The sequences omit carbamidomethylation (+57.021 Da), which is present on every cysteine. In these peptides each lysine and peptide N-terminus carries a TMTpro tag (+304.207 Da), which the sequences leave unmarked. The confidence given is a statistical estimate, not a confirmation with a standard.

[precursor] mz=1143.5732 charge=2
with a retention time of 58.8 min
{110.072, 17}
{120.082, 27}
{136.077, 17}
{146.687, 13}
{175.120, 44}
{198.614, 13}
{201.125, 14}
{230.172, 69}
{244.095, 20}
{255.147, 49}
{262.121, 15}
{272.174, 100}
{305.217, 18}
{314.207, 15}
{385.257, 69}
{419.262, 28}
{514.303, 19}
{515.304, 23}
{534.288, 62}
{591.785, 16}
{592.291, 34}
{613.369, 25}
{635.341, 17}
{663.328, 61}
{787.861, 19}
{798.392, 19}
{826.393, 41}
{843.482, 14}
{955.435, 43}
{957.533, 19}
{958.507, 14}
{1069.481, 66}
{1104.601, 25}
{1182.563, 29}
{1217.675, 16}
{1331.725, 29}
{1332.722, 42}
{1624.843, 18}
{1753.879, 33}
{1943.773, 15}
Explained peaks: 175.120 = y1 | 272.174 = y2 | 385.257 = y3 | 514.303 = y4 | 613.369 = y5 | 843.482 = y7 | 957.533 = y8 | 1104.601 = y9 | 1217.675 = y10 | 1331.725 = y11 | 419.262 = b1 | 534.288 = b2 | 663.328 = b3 | 826.393 = b4 | 955.435 = b5 | 1069.481 = b6 | 1182.563 = b7 | 255.147 = y2-NH3 | 635.341 = a3 | 244.095 = int EN | 262.121 = int FN | 120.082 = imm(F) | 136.077 = imm(Y) | 305.217 = cleaved tag | 1332.722 = y11 isotope
Putative peptide: NDEYENLFNMVVEIPR, probability 99%
Molecular formula: C95[13C]7H157N23[15N]2O32S
Monoisotopic mass: 2285.1323 Da
Mass error: -0.2 ppm
Intensity explained: 73%
Bonds covered: 14 of 15
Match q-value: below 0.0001
Source protein: Inorganic pyrophosphatase 2, mitochondrial (Ppa2, Q91VM9)
Position in protein: 80-95
Organism: Mus musculus
Measured neutral mass: 2285.132 Da
Order taken from the database: M10-V11

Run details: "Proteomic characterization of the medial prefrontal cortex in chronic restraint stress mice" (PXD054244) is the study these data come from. Sample from Mus musculus. Sample conditions: material: medial prefrontal cortex. Peptides were generated by digestion with trypsin. The instrument was Orbitrap Fusion Lumos.